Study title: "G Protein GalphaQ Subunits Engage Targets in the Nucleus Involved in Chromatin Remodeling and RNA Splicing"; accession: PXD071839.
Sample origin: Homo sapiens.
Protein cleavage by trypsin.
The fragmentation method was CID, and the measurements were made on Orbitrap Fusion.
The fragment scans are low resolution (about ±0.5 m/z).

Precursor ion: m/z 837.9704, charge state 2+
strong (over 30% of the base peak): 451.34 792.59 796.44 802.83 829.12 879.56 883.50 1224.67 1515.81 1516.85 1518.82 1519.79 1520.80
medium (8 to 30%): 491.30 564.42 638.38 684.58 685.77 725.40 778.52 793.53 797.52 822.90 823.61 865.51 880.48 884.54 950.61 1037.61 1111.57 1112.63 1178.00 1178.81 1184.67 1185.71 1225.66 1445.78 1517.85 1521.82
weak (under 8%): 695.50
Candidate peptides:
1) [TMTpro]-GEFSASPMLK[TMTpro] [99%]
Modifications: a TMTpro tag on the N-terminus and a TMTpro tag on K10; Theoretical neutral mass: 1673.9308 Da; Share of listed intensity explained: 63%; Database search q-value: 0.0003; Protein: Serine/arginine repetitive matrix protein 2 (SRRM2, Q9UQ35); Taxon: Homo sapiens; Observed mass: 1673.926 Da
Marked peaks: 451.34 y1, 491.30 b2, 564.42 y2, 638.38 b3, 695.50 y3, 725.40 b4, 778.52 b5-H2O, 792.59 y4, 793.53 y4 13C, 796.44 b5, 797.52 b5 13C, 829.12 prec-H2O^2, 865.51 b6-H2O, 879.56 y5, 880.48 y5 13C, 883.50 b6, 884.54 b6 13C, 950.61 y6, 1037.61 y7, 1111.57 b8, 1112.63 b8 13C, 1184.67 y8, 1185.71 y8 13C, 1224.67 b9, 1225.66 b9 13C